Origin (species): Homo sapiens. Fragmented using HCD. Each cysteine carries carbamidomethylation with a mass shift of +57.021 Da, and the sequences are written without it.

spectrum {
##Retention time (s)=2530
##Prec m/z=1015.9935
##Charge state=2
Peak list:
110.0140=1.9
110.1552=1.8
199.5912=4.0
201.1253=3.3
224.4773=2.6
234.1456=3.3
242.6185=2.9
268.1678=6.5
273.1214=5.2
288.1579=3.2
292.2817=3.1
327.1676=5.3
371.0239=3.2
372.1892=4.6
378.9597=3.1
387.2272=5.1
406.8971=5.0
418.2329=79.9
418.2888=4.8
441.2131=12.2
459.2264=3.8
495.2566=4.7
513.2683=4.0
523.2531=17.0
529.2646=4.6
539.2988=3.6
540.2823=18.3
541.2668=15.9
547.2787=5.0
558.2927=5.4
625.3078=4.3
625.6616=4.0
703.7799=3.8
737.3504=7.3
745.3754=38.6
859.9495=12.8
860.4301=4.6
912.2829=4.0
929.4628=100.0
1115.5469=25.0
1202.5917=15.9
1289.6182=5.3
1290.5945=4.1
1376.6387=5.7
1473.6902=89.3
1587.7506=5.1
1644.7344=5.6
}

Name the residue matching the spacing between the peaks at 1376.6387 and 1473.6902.
The gap equals 97.0515 and corresponds to proline (P), which has a residue mass of 97.0528.

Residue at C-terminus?
K, that is, lysine.

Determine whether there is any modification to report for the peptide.
None to report.

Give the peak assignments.
234.15 (y(2) +SK), 418.23 (y(4) +PS), 547.28 (y(5) +E), 745.38 (y(7) +PT), 929.46 (y(9) +PS), 1115.55 (y(10) +W), 1202.59 (y(11) +S), 1289.62 (y(12) +S), 1376.64 (y(13) +S), 1473.69 (y(14) +P), 737.35 (y(14)^2), 1587.75 (y(15) +N), 1644.73 (y(16) +G), 387.23 (b(4)), 558.29 (b(6) +GN), 529.26 (y(5)-H2O), 268.17 (b(3)-H2O), 540.28 (b(6)-H2O), 541.27 (b(6)-NH3), 201.13 (int. VT), 273.12 (int. TGN), 288.16 (int. SVT), 372.19 (int. VTGN)

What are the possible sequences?
VSVTGNPSSSWPSPTEPSSK (confidence 0.99)

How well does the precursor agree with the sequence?
Error +6.5 ppm vs. calculated m/z 1015.9869.